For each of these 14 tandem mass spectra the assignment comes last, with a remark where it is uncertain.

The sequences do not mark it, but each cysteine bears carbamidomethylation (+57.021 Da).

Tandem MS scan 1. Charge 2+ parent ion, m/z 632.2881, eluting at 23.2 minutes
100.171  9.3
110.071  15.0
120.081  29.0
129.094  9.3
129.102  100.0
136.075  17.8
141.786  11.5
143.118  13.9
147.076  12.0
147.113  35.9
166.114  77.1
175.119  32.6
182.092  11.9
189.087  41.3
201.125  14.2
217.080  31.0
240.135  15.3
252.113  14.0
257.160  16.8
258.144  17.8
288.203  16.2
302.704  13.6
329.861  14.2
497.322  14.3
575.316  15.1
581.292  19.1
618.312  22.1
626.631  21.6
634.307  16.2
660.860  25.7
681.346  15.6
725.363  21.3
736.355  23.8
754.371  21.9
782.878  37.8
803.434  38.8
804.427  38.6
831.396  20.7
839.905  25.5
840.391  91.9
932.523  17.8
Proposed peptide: unidentified
Precursor neutral mass: 1262.562 Da

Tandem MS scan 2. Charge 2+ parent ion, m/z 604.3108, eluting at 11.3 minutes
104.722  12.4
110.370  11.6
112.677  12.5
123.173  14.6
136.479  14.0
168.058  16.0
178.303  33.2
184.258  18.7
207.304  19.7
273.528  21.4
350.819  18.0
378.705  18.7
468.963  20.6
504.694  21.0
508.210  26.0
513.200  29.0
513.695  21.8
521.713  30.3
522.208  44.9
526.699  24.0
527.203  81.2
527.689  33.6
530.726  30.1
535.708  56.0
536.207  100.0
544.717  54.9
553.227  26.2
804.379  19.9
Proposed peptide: unknown
Precursor neutral mass: 1206.607 Da

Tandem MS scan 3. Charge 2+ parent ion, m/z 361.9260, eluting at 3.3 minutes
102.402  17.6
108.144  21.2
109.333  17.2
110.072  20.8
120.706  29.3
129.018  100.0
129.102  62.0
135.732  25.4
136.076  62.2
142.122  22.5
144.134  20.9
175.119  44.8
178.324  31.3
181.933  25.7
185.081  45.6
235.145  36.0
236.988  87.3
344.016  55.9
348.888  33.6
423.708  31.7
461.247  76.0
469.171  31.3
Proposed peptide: unidentified
Precursor neutral mass: 721.837 Da

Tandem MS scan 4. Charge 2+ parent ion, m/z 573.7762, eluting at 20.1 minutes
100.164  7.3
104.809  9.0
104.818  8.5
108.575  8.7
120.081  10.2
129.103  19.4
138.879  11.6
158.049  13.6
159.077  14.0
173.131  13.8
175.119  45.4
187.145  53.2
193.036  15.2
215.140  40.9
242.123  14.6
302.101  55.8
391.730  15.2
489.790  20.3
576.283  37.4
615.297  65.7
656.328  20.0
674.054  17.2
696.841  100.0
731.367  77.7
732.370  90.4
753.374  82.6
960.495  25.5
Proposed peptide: none found
Precursor neutral mass: 1145.538 Da

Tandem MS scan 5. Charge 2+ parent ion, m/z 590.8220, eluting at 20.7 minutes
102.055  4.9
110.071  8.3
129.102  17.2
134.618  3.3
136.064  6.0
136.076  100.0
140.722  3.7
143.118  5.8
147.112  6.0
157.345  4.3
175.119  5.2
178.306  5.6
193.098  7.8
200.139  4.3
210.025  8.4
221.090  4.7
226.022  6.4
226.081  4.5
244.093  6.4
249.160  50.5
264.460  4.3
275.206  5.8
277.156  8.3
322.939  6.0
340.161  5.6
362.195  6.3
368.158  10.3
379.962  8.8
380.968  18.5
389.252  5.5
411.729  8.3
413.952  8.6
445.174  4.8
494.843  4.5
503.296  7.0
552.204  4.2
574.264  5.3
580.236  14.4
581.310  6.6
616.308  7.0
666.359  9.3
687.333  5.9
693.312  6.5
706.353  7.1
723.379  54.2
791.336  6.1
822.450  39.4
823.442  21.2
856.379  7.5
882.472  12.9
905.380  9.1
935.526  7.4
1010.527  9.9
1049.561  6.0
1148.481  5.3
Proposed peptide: unidentified
Precursor neutral mass: 1179.629 Da

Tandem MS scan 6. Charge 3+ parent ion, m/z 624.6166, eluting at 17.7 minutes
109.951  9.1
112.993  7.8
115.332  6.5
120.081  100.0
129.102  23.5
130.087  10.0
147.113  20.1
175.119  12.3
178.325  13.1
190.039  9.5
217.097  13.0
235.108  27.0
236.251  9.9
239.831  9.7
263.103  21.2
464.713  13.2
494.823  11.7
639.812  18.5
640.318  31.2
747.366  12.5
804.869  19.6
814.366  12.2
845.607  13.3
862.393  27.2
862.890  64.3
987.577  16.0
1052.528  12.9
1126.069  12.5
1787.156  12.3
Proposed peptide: no reliable match
Precursor neutral mass: 1870.828 Da

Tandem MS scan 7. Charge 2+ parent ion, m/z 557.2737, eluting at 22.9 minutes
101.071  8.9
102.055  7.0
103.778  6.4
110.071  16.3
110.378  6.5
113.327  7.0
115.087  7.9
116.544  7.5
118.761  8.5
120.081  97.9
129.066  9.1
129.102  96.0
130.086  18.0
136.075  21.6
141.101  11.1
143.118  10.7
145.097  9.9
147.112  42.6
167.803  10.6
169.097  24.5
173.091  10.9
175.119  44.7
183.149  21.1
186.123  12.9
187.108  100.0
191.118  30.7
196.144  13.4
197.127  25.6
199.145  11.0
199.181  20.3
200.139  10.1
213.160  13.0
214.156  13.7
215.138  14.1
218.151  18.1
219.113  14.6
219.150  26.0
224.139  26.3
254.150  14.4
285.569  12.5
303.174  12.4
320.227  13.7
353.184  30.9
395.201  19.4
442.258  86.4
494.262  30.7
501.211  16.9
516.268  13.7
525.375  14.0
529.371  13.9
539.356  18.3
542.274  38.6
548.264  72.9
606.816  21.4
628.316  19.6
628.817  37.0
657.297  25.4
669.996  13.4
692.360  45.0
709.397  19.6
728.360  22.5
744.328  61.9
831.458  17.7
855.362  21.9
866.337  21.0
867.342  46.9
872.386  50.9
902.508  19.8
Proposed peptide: QLQSDFYGR - very likely, 90%
Mods: none
Calculated mass: 1112.5251 Da
Share of listed intensity explained: 31%
Precursor neutral mass: 1112.533 Da
Residues whose order the peaks leave open: Q1-L2, Y7-G8
Peak assignments: 120.08 (immonium F), 548.26 (parent-H2O++), 744.33 (y6), 872.39 (y7), 175.12 (y1), 542.27 (y4), 353.18 (b3-NH3), 224.14 (b2-H2O), 657.30 (y5), 855.36 (y7-NH3), 136.08 (immonium Y), 395.20 (y3), 214.16 (a2), 101.07 (a1)

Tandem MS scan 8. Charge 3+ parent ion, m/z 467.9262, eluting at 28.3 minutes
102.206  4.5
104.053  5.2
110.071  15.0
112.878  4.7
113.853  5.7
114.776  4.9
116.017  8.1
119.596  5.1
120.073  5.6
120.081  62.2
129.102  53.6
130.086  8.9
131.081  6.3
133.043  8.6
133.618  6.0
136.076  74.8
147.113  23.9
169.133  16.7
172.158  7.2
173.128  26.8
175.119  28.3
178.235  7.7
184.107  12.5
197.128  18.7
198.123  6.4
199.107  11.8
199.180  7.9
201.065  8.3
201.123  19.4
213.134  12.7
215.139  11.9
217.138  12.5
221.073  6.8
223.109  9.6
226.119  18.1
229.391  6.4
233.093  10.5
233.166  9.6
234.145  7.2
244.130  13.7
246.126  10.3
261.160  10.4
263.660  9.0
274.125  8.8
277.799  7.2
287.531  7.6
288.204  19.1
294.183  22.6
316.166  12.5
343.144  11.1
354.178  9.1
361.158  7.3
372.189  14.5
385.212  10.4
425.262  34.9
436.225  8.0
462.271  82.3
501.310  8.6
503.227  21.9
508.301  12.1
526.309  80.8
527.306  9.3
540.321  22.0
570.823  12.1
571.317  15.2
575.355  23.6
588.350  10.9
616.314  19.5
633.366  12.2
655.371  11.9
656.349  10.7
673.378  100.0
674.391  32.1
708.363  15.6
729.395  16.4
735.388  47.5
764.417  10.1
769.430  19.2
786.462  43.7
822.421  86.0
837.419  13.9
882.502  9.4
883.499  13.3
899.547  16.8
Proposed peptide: DKQMLLFTHIR - near certain, 99%
Mods: none
Calculated mass: 1400.7598 Da
Share of listed intensity explained: 40%
Precursor neutral mass: 1400.757 Da
Residues whose order the peaks leave open: D1-K2
Peak assignments: 673.38 (y5), 526.31 (y4), 120.08 (immonium F), 786.46 (y6), 425.26 (y3), 175.12 (y1), 503.23 (b4), 616.31 (b5), 769.43 (y6-NH3), 288.20 (y2), 226.12 (b2-H2O), 899.55 (y7), 729.40 (b6), 571.32 (y9-NH3++), 110.07 (immonium H), 372.19 (b3), 244.13 (b2), 213.13 (y3++), 508.30 (y4-H2O), 570.82 (y9-H2O++), 655.37 (y5-H2O), 656.35 (y5-NH3), 354.18 (b3-H2O), 263.66 (y4++), 104.05 (immonium M)

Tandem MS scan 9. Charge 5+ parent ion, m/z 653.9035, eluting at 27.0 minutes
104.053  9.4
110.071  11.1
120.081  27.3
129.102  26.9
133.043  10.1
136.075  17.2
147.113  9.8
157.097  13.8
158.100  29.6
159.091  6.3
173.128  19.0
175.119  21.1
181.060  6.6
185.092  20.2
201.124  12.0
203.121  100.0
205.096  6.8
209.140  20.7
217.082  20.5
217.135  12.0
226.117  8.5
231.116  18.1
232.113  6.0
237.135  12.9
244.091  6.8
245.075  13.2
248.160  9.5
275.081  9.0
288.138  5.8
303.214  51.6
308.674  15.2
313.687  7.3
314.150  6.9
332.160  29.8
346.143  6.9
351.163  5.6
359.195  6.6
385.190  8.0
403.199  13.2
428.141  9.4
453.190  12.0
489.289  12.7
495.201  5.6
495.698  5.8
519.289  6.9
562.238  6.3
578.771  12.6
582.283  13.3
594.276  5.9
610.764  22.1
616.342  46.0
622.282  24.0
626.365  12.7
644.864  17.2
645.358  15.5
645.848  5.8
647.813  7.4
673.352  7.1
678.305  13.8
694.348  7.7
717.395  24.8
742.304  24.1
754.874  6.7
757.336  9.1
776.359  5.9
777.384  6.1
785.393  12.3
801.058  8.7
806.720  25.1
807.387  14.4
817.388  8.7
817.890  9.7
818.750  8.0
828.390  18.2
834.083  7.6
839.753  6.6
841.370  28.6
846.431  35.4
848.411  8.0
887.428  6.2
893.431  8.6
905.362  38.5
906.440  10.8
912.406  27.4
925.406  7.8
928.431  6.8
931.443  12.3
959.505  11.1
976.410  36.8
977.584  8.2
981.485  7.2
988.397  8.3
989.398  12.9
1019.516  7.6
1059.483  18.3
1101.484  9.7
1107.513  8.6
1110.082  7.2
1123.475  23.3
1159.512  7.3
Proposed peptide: MVDENCVGFDHTVKPVSDM[Oxidation]ELETPTDKR - near certain, 99%
Mods: oxidation on M19
Calculated mass: 3264.4737 Da
Share of listed intensity explained: 35%
Precursor neutral mass: 3264.481 Da
Residues whose order the peaks leave open: M1-V2, E4-C6, F9-H11, T12-K14, P15-E20, T25-D26
Peak assignments: 203.12 (a2), 303.21 (y2), 616.34 (y5), 905.36 (b8), 846.43 (y7), 120.08 (immonium F), 806.72 (y21+++), 717.40 (y6), 175.12 (y1), 231.12 (b2), 308.67 (y5++), 785.39 (y14-CH4SO++), 110.07 (immonium H), 959.51 (y8), 133.04 (immonium C(cam)), 817.89 (y14++ isotope), 104.05 (immonium M), 817.39 (y14++), 981.49 (y17++), 519.29 (y4), 346.14 (b3), 359.20 (y6++), 839.75 (y22+++)

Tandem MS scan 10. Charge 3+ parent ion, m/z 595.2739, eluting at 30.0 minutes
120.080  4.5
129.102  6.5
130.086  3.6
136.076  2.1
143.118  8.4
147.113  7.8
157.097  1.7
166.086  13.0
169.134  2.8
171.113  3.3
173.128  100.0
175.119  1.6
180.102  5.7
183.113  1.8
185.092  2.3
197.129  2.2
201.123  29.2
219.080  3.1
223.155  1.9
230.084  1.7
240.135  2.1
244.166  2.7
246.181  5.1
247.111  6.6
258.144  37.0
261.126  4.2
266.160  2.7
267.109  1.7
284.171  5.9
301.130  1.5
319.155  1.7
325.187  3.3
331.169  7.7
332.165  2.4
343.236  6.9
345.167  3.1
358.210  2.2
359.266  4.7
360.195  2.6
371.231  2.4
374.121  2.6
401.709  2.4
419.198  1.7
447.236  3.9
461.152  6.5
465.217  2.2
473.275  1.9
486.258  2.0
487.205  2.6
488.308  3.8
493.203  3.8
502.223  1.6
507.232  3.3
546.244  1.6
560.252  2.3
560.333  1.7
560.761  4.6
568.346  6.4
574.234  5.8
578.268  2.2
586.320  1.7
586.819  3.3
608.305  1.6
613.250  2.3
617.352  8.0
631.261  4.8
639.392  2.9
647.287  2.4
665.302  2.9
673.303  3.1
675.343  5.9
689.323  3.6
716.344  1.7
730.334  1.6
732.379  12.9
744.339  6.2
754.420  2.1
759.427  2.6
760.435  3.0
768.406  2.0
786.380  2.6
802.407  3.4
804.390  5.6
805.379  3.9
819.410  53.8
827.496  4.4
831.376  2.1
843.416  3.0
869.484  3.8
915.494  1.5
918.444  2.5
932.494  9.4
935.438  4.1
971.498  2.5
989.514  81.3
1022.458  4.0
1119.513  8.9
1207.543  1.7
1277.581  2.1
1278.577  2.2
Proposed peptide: VM[Oxidation]LM[Oxidation]ASPSMEDLYHK - very likely, 90%
Mods: oxidation on M2 and oxidation on M4
Calculated mass: 1782.7991 Da
Share of listed intensity explained: 15%
Precursor neutral mass: 1782.800 Da
Residues whose order the peaks leave open: V1-M2, D11-L12
Peak assignments: 1119.51 (y9), 147.11 (y1), 247.11 (b2), 129.10 (y1-H2O), 744.34 (b7-H2O), 675.34 (y5), 284.17 (y2), 804.39 (y6), 935.44 (y7), 1022.46 (y8), 447.24 (y3), 130.09 (y1-NH3), 507.23 (b4), 665.30 (b6), 266.16 (y2-H2O), 786.38 (y6-H2O), 360.20 (b3), 647.29 (b6-H2O), 560.25 (y9++), 578.27 (b5), 1278.58 (y11 isotope), 831.38 (b8-H2O), 1277.58 (y11), 136.08 (immonium Y), 183.11 (b2-CH4SO)

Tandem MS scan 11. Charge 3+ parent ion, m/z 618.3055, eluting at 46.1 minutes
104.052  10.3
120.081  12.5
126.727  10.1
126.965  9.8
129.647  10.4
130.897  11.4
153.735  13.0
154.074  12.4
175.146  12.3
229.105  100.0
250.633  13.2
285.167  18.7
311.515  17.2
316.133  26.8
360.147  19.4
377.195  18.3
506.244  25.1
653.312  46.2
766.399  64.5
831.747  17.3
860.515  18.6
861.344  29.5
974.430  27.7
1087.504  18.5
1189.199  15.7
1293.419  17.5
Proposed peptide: DRPM[Oxidation]EESLLLFEAMR - very likely, 90%
Mods: oxidation on M4
Calculated mass: 1851.8859 Da
Share of listed intensity explained: 42%
Precursor neutral mass: 1851.895 Da
Residues whose order the peaks leave open: D1-S7, A13-R15
Peak assignments: 766.40 (y6), 653.31 (y5), 861.34 (b7), 974.43 (b8), 506.24 (y4), 1087.50 (b9), 377.20 (y3), 120.08 (immonium F), 104.05 (immonium M)

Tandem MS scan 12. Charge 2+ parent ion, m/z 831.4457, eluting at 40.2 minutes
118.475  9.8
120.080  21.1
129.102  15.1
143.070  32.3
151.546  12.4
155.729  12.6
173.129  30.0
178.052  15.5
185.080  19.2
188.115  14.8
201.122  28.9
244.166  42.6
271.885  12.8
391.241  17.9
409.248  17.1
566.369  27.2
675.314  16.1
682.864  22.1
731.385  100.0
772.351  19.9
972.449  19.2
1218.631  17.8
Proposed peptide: VTPPEGYEVVTVFPK - likely, 80%; or another sequence or form - long shot, 20%
Precursor neutral mass: 1660.877 Da
Peak assignments: 731.39 (y13++), 244.17 (y2), 173.13 (a2), 201.12 (b2), 682.86 (y12++), 120.08 (immonium F), 972.45 (b9), 391.24 (y3), 129.10 (y1-H2O)

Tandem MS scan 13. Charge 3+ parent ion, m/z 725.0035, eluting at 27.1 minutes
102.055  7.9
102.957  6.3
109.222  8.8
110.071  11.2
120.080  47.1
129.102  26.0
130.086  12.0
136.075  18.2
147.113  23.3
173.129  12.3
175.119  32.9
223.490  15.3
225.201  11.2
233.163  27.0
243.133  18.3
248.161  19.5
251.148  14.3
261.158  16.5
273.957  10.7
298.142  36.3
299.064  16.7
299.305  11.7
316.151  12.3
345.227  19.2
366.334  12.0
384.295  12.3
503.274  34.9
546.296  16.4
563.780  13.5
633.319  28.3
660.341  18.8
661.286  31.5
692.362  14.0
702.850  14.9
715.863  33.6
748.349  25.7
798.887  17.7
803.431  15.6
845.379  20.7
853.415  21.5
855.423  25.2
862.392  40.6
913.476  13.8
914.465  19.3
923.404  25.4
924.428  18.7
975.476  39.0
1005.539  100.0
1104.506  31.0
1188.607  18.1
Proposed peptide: ANNLHSGDNFQLNDSEIER - very likely, 90%
Mods: none
Calculated mass: 2171.9832 Da
Share of listed intensity explained: 24%
Precursor neutral mass: 2171.989 Da
Residues whose order the peaks leave open: A1-N9, F10-Q11, S15-E18
Peak assignments: 120.08 (immonium F), 862.39 (y7), 975.48 (y8), 175.12 (y1), 633.32 (y5), 748.35 (y6), 923.40 (b9), 110.07 (immonium H), 102.06 (immonium E)

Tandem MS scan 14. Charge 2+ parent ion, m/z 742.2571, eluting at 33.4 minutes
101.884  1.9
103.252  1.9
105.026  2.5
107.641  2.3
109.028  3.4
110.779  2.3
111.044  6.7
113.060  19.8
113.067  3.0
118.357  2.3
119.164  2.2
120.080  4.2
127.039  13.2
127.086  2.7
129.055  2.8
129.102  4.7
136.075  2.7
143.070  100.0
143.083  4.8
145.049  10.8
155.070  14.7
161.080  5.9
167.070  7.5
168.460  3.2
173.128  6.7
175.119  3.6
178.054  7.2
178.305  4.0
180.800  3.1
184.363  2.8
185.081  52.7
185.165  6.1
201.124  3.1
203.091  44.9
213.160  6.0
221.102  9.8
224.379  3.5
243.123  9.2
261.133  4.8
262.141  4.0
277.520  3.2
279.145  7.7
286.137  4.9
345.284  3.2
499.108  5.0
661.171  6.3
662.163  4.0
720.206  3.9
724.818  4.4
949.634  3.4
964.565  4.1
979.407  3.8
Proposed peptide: no peptide assigned
Precursor neutral mass: 1482.500 Da

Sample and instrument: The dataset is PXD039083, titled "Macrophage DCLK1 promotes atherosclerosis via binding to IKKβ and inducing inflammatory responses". Biological source: Homo sapiens. The sample: strain: HEK293T; material: cell lysate immunoprecipitate; genotype: Flag-DCLK1 overexpression; extract: co-immunoprecipitation. Protease for the digest: trypsin. Run on Q Exactive Plus, fragmented with HCD.